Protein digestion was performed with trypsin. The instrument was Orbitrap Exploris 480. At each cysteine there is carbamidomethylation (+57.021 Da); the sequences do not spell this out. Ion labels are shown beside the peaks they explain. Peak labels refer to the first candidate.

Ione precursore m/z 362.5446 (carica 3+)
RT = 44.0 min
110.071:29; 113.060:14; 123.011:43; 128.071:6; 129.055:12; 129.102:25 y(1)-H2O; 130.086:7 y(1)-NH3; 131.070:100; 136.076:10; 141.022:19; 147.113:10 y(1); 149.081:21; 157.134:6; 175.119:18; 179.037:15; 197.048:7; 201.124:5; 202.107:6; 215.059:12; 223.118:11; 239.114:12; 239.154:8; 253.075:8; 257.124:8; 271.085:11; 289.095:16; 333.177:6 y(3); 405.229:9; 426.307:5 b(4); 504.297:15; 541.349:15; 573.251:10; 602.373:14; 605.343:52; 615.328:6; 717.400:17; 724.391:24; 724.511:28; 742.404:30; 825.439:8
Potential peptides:
  KIAIPTEGEK 90%
Chemical formula: C48H84N12O16 | Mass error: -0.8 ppm | Bonds covered: 3 of 9 | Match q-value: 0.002 | Observed mass: 1084.612 Da | Order taken from the database: K1-I4, P5-E7, G8-E9